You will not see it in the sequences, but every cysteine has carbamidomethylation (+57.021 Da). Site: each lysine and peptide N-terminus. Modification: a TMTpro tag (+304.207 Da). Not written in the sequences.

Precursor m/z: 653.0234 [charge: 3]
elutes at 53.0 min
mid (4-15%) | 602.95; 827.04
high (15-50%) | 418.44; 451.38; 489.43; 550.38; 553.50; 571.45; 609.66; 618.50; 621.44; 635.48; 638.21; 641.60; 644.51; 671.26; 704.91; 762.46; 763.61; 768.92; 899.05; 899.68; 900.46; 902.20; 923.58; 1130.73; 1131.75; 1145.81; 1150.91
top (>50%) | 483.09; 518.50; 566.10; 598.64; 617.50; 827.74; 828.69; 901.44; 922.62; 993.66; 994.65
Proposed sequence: LAQPLHACLVQCSR
Conf.: probable
Mods: only the fixed ones; Chemical formula: C77[13C]7H142N24[15N]2O23S2; Theoretical neutral mass: 1956.0358 Da; Mass error: +6.4 ppm; Intensity explained: 62%; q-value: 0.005; Source protein: Separin (ESPL1, Q14674); Protein positions: 120-133; Species: Homo sapiens; Measured neutral mass: 1956.048 Da; Order taken from the database: P4-L5, L9-V10, C12-R14
Labelled peaks: y4 550.38 | y6 762.46 | y7 922.62 | y8 993.66 | y9 1130.73 | y9²⁺ 566.10 | y11²⁺ 671.26 | b1 418.44 | b2 489.43 | b3 617.50 | b5 827.74 | b6²⁺ 483.09 | b7²⁺ 518.50 | b8²⁺ 598.64 | b11²⁺ 768.92 | b3 isotope 618.50 | y6 isotope 763.61 | y7 isotope 923.58 | y8 isotope 994.65

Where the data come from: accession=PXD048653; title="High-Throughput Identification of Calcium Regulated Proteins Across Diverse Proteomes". Material from Homo sapiens was analysed. Sample details: strain: HEK293T; material: cell lysate, soluble fraction after heating; treatment: thermal gradient 42-62 °C (PISA). Proteins were cut into peptides with trypsin. For these measurements the instrument was Orbitrap Eclipse and fragmentation was done by CID. Expect fragment mass errors of up to 0.5 m/z.